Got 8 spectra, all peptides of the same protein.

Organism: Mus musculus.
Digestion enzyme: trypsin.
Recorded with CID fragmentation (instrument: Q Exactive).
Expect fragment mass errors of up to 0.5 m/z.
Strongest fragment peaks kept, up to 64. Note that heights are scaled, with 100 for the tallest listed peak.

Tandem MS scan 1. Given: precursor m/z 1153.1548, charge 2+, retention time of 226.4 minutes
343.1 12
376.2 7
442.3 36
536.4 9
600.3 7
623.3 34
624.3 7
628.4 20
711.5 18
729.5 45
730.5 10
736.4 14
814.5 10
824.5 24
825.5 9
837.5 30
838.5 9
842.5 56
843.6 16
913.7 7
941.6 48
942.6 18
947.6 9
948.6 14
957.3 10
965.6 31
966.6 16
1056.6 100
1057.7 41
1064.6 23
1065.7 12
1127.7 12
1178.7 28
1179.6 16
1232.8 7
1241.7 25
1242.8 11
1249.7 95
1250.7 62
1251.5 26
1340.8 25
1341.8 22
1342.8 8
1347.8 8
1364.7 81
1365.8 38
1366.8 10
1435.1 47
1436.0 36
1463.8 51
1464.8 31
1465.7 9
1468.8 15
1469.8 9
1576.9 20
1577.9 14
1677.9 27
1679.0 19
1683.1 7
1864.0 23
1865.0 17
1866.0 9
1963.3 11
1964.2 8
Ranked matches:
* (tmt)-LVWTLVDANVQTLSC(cam)K(tmt): very strong, 99%
Ion assignments:
ion	m/z
y1	376.2
y2	536.4
y3	623.3
y4	736.4
y5	837.5
y6	965.6
y7	1064.6
y8	1178.7
y9	1249.7
y10	1364.7
y11	1463.8
y12	1576.9
y13	1677.9
y14	1864.0
b1	343.1
b2	442.3
b3	628.4
b4	729.5
b5	842.5
b6	941.6
b7	1056.6
b8	1127.7
b9	1241.7
b10	1340.8
b11	1468.8
b13	1683.1
y6-H2O	947.6
y6-NH3	948.6
y9-NH3	1232.8
y10-NH3	1347.8
b4-H2O	711.5
b5-H2O	824.5
a3	600.3
a5	814.5
a6	913.7
y3 13C	624.3
b4 13C	730.5
b5-H2O 13C	825.5
y5 13C	838.5
b5 13C	843.6
b6 13C	942.6
y6 13C	966.6
b7 13C	1057.7
y7 13C	1065.7
y8 13C	1179.6
b9 13C	1242.8
y9 13C	1250.7
b10 13C	1341.8
y10 13C	1365.8
y11 13C	1464.8
b11 13C	1469.8
y12 13C	1577.9
y13 13C	1679.0
y14 13C	1865.0

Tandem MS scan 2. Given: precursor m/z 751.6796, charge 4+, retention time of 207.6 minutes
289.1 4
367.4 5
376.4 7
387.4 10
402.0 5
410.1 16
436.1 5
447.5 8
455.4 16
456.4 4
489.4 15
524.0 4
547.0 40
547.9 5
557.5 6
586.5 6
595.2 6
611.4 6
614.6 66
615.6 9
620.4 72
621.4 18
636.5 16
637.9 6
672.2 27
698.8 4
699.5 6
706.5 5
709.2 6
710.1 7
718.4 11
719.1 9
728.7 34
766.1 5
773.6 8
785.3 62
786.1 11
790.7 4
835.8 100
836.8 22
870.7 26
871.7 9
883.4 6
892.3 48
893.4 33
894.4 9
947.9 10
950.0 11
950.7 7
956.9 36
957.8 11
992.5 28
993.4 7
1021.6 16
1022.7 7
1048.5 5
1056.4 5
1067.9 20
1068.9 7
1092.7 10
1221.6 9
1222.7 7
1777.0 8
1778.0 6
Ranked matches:
* (tmt)-FGADIC(cam)QAELTIIDK(tmt)PHFIK(tmt): very strong, 99%
Ion assignments:
ion	m/z
y1	376.4
y2	489.4
y3	636.5
y4	773.6
y4++	387.4
y5	870.7
y5++	436.1
y6++	614.6
y7++	672.2
y8++	728.7
y9++	785.3
y10++	835.8
y10+++	557.5
y11++	892.3
y11+++	595.2
y12++	956.9
y13++	992.5
y14++	1056.4
b4	620.4
b7	1021.6
b8	1092.7
b8++	547.0
b9	1221.6
b11++	718.4
b14	1777.0
b15++	1067.9
y12-H2O++	947.9
b12-H2O++	766.1
b4 13C	621.4
y5 13C	871.7
b7 13C	1022.7
b9 13C	1222.7
b14 13C	1778.0

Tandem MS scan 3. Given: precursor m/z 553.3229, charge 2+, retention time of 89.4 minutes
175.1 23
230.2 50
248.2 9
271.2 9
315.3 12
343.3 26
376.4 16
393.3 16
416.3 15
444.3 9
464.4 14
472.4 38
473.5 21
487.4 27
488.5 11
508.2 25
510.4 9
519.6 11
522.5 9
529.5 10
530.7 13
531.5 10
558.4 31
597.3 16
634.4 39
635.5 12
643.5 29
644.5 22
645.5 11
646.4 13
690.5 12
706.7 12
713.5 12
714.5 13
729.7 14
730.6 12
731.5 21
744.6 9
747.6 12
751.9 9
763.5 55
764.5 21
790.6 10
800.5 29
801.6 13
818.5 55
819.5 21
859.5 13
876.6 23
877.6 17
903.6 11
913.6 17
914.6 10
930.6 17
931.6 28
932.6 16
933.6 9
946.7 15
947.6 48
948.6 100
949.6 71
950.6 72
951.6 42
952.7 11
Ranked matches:
* (tmt)-IEATSSLR: very strong, 98%
Ion assignments:
ion	m/z
y1	175.1
y6	634.4
y7	763.5
b1	343.3
b2	472.4
b5	731.5
b6	818.5
b7	931.6
y2-NH3	271.2
b5-H2O	713.5
b6-H2O	800.5
b7-H2O	913.6
a1	315.3
a2 or y4-H2O	444.3
y6 13C	635.5
y7 13C	764.5
b6-H2O 13C	801.6
b6 13C	819.5
b7-H2O 13C	914.6
b7 13C	932.6

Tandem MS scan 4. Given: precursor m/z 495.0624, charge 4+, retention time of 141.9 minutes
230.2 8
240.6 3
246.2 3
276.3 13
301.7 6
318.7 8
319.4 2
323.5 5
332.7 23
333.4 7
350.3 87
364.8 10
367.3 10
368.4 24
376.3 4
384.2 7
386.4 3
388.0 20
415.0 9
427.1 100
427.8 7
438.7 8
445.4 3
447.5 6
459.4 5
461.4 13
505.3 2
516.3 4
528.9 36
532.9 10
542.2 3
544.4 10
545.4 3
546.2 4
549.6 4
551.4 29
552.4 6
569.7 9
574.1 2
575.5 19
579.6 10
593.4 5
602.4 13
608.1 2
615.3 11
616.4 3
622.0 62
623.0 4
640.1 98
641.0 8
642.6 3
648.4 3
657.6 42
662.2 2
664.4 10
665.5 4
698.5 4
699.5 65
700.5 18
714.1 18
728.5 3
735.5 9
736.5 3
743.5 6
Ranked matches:
* (tmt)-HIAIAWK(tmt)PPEK(tmt): very strong, 99%
Ion assignments:
ion	m/z
y1	376.3
y2	505.3
y3	602.4
y4	699.5
y4++	350.3
y5++	528.9
y6++	622.0
y6+++	415.0
y7++	657.6
y8++	714.1
b1	367.3
b3	551.4
b3++	276.3
b4	664.4
b4++	332.7
b5	735.5
b5++	368.4
b6++	461.4
b7++	640.1
b7+++	427.1
b3 13C	552.4
b4 13C	665.5
y4 13C	700.5
b5 13C	736.5

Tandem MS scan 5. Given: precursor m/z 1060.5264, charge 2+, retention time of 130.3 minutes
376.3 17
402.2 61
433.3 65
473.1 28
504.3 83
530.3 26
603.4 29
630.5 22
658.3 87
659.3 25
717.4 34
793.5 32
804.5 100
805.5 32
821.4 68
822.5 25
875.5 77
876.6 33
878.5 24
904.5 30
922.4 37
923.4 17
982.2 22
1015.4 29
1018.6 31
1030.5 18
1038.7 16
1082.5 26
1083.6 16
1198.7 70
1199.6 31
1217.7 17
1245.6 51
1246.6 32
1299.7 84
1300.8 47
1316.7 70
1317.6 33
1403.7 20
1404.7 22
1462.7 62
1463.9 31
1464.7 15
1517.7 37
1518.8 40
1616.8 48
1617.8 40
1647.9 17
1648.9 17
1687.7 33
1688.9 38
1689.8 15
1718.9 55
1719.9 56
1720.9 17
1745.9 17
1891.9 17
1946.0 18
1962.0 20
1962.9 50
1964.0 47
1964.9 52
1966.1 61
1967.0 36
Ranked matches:
* (tmt)-GDAGQYTC(cam)YASNVAGK(tmt): very strong, 99%
Ion assignments:
ion	m/z
y1	376.3
y2	433.3
y3	504.3
y4	603.4
y5	717.4
y6	804.5
y7	875.5
y8	1038.7
y9	1198.7
y10	1299.7
y11	1462.7
y13	1647.9
y14	1718.9
b2	402.2
b3	473.1
b4	530.3
b5	658.3
b6	821.4
b7	922.4
b8	1082.5
b9	1245.6
b10	1316.7
b11	1403.7
b12	1517.7
b13	1616.8
b14	1687.7
b7-H2O	904.5
a5	630.5
b5 13C	659.3
y6 13C	805.5
b6 13C	822.5
y7 13C	876.6
b7 13C	923.4
b8 13C	1083.6
y9 13C	1199.6
b9 13C	1246.6
y10 13C	1300.8
b10 13C	1317.6
b11 13C	1404.7
y11 13C	1463.9
b12 13C	1518.8
b13 13C	1617.8
y13 13C	1648.9
b14 13C	1688.9
y14 13C	1719.9

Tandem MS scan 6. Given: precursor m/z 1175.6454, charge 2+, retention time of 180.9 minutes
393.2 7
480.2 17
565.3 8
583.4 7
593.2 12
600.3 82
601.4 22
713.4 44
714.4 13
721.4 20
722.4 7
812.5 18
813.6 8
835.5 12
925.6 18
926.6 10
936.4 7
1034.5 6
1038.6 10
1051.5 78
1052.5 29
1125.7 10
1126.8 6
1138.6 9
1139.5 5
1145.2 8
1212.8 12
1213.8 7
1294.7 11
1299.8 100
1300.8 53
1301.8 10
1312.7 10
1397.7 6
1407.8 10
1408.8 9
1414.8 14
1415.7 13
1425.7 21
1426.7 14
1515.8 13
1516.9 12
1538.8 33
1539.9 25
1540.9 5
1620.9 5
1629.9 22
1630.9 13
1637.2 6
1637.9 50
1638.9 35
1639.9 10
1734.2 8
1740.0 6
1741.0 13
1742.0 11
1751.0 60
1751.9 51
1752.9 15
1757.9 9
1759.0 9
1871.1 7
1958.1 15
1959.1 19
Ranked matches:
* (tmt)-YSIQNTDSSSLLVIPQVTR: very strong, 99%
Ion assignments:
ion	m/z
y5	600.3
y6	713.4
y7	812.5
y8	925.6
y9	1038.6
y10	1125.7
y11	1212.8
y12	1299.8
y13	1414.8
y14	1515.8
y15	1629.9
y16	1757.9
y17	1871.1
y18	1958.1
b1	393.2
b2	480.2
b3	593.2
b4	721.4
b5	835.5
b7	1051.5
b8	1138.6
b10	1312.7
b11	1425.7
b12	1538.8
b13	1637.9
b14	1751.0
y5-NH3	583.4
y16-H2O	1740.0
y16-NH3	1741.0
b7-NH3	1034.5
b10-H2O	1294.7
b11-H2O	1407.8
b13-NH3	1620.9
a3	565.3
y5 13C	601.4
y6 13C	714.4
b4 13C	722.4
y7 13C	813.6
y8 13C	926.6
b7 13C	1052.5
y10 13C	1126.8
b8 13C	1139.5
y11 13C	1213.8
y12 13C	1300.8
b11-H2O 13C	1408.8
y13 13C	1415.7
b11 13C	1426.7
y14 13C	1516.9
b12 13C	1539.9
y15 13C	1630.9
b13 13C	1638.9
y16-NH3 13C	1742.0
b14 13C	1751.9
y16 13C	1759.0
y18 13C	1959.1

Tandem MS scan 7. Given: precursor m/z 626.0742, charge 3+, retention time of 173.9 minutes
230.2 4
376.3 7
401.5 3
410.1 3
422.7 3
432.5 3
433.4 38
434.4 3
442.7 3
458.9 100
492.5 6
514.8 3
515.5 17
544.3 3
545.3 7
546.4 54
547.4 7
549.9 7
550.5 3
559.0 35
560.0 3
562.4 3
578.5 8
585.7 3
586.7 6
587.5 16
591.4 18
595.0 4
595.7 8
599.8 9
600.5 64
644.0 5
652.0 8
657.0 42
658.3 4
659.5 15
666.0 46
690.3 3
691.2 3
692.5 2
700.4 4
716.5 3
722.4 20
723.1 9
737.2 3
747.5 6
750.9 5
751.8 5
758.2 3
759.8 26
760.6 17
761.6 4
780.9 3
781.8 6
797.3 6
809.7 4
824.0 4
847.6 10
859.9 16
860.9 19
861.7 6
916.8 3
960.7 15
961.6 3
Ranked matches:
* (tmt)-K(tmt)LTDISTIIGK(tmt): very strong, 99%
Ion assignments:
ion	m/z
y1	376.3
y2	433.4
y3	546.4
y4	659.5
y6	847.6
y7	960.7
b1	587.5
b4	916.8
b4++	458.9
b5++	515.5
b6++	559.0
b8++	666.0
b9++	722.4
b7-H2O++	600.5
b8-H2O++	657.0
y2 13C	434.4
y3 13C	547.4
y7 13C	961.6

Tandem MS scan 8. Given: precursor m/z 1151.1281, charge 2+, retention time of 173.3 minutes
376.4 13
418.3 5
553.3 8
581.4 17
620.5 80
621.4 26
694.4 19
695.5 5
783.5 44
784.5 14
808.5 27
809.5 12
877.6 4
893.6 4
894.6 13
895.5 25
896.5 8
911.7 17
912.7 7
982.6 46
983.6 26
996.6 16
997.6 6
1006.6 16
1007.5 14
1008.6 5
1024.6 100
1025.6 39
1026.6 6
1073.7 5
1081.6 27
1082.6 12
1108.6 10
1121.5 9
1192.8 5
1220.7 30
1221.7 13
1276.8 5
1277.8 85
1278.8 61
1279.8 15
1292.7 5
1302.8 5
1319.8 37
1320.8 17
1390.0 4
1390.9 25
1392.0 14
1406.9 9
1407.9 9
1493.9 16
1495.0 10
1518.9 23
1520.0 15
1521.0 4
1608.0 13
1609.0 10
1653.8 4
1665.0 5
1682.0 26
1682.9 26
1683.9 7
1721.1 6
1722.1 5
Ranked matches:
* (tmt)-STYLNSEPVVAQYPFK(tmt): very strong, 99%
Ion assignments:
ion	m/z
y1	376.4
y3	620.5
y4	783.5
y5	911.7
y6	982.6
y7	1081.6
y9	1277.8
y10	1406.9
y11	1493.9
y12	1608.0
y13	1721.1
b2	418.3
b3	581.4
b4	694.4
b5	808.5
b6	895.5
b7	1024.6
b8	1121.5
b9	1220.7
b10	1319.8
b11	1390.9
b12	1518.9
b13	1682.0
y5-H2O	893.6
y5-NH3	894.6
y10-NH3	1390.0
b6-H2O	877.6
b7-H2O	1006.6
b10-NH3	1302.8
b13-NH3	1665.0
a3	553.3
a7	996.6
a9	1192.8
y3 13C	621.4
b4 13C	695.5
y4 13C	784.5
b5 13C	809.5
b6 13C	896.5
y5 13C	912.7
y6 13C	983.6
b7 13C	1025.6
y7 13C	1082.6
b9 13C	1221.7
y9 13C	1278.8
b10 13C	1320.8
b11 13C	1392.0
y10 13C	1407.9
y11 13C	1495.0
b12 13C	1520.0
y12 13C	1609.0
b13 13C	1682.9
y13 13C	1722.1

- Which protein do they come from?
  Titin (Ttn, A2ASS6).